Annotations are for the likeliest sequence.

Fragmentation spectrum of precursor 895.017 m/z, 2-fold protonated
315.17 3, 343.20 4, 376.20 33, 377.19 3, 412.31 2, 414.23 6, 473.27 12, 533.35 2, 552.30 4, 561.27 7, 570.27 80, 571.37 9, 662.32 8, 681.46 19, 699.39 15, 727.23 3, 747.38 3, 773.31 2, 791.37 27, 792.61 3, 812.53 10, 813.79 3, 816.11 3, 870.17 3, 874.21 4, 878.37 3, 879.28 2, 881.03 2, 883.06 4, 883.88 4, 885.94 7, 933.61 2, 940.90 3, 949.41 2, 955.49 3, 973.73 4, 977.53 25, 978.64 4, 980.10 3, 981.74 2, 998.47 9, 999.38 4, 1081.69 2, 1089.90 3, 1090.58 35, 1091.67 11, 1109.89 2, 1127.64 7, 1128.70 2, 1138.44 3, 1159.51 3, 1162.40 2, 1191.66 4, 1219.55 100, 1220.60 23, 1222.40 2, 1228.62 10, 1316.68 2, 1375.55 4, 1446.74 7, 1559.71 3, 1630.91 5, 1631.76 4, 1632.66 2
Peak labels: 376.20 (y1+ +K[TMT6plex]); 473.27 (y2+ +P); 570.27 (y3+ +P); 699.39 (y4+ +E); 812.53 (y5+ +I); 998.47 (y6+ +W); 1127.64 (y7+ +E); 1228.62 (y8+ +T); 1446.74 (y10+ +AF); 343.20 (b1+ +[TMT6plex]-I); 414.23 (b2+ +A); 561.27 (b3+ +F); 662.32 (b4+ +T); 791.37 (b5+ +E); 977.53 (b6+ +W); 1090.58 (b7+ +I); 1219.55 (b8+ +E); 1316.68 (b9+ +P); 552.30 (y3-H2O+); 681.46 (y4-H2O+); 773.31 (b5-H2O+); 315.17 (a1+); 533.35 (a3+); 1191.66 (a8+); 885.94 (p-H2O++); 377.19 (y1+ iso1); 571.37 (y3+ iso1); 978.64 (b6+ iso1); 999.38 (y6+ iso1); 1091.67 (b7+ iso1); 1128.70 (y7+ iso1); 1220.60 (b8+ iso1)
Best hit: [TMT6plex]-IAFTEWIEPPK[TMT6plex] (high)
Modified residues: a TMT 6/10/11-plex tag on the N-terminus and a TMT 6/10/11-plex tag on K11
Backbone bonds with an ion: 10 of 10
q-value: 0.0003
Protein match: SWI/SNF-related matrix-associated actin-dependent regulator of chromatin subfamily A member 5 (SMARCA5, O60264)

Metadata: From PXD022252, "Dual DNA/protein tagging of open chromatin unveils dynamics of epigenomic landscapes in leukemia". Source organism: Homo sapiens. Conditions of this sample: material: nuclear lysate; extract: streptavidin enrichment of biotin-tagged chromatin proteins. The sample was digested using trypsin. The instrument in this experiment was LTQ Orbitrap; ions were fragmented by CID. Fragment m/z values are accurate only to about 0.5.